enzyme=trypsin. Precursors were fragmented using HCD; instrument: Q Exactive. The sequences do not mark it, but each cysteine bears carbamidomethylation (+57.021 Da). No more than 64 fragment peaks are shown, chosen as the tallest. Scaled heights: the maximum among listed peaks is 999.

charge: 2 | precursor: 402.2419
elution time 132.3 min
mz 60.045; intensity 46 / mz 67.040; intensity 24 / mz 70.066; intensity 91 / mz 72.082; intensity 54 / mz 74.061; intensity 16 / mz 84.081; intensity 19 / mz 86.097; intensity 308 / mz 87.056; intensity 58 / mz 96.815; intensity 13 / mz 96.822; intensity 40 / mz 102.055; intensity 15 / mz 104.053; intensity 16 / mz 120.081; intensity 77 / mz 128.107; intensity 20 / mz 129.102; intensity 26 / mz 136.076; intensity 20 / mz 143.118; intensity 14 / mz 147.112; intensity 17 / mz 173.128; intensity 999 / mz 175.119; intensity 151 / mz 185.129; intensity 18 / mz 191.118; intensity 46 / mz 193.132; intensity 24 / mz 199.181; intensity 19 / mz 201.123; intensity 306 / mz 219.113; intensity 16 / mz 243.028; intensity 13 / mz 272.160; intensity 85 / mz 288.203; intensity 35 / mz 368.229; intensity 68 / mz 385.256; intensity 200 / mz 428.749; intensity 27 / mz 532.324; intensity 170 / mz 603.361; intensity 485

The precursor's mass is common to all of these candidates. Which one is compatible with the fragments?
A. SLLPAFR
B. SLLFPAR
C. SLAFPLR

C

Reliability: 99%
Peak annotations: 60.045 a1+ | 70.066 immonium P | 86.097 immonium L/I | 120.081 immonium F | 173.128 a2+ | 175.119 y1+ | 185.129 LA internal | 191.118 AF-CO internal | 201.123 b2+ | 219.113 AF internal | 272.160 b3+ | 288.203 y2+ | 368.229 y3-NH3+ | 385.256 y3+ | 532.324 y4+ | 603.361 y5+